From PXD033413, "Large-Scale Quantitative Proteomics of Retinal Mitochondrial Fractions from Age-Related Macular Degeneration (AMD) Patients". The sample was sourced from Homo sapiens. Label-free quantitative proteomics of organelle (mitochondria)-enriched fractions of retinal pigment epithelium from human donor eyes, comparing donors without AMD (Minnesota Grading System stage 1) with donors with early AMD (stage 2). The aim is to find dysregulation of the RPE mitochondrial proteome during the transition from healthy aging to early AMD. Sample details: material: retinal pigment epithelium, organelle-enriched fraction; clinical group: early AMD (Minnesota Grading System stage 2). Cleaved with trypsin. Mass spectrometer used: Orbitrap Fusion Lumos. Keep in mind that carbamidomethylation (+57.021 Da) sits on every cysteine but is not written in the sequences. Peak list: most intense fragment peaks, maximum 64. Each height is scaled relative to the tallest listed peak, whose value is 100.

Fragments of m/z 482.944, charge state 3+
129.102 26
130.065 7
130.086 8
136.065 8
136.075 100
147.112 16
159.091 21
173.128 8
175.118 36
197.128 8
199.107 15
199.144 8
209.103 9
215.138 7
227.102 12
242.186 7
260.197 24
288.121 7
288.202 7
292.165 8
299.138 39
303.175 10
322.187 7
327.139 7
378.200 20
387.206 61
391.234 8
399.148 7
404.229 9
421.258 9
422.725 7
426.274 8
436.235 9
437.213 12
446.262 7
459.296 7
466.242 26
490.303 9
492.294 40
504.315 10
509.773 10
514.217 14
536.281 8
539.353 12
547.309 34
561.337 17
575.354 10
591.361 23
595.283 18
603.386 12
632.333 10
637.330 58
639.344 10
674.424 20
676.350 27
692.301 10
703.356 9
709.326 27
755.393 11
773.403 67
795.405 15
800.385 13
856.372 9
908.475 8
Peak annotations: 129.102 = y1-H2O, 130.086 = y1-NH3, 136.075 = immonium Y, 147.112 = y1, 242.186 = y2-H2O, 260.197 = y2, 288.121 = internal ETG, 292.165 = b2, 378.200 = y7-H2O²⁺, 387.206 = y7²⁺, 391.234 = b3, 422.725 = y8²⁺, 446.262 = y4, 490.303 = b4, 514.217 = internal PETGE, 547.309 = y5, 603.386 = b5, 674.424 = b6, 676.350 = y6, 755.393 = y7-H2O, 773.403 = y7
Rank 1: YKVVLAPETGELK (0.99)
Mods: none | Monoisotopic mass: 1445.8130 Da | Share of listed intensity explained: 45% | Bond coverage: 10 of 12 | Protein: Sterol 26-hydroxylase, mitochondrial (CYP27A1, Q02318) | Position in protein: 497-509 | Measured neutral mass: 1445.810 Da | Residues whose order the peaks leave open: Y1-K2, G10-E11
Probably mixed in: AHLVAVFNEYQR [z=3] - 175.118 = y1, 209.103 = b2, 303.175 = y2, 322.187 = b3, 421.258 = b4, 466.242 = y3, 492.294 = b5, 591.361 = b6, 595.283 = y4, 709.326 = y5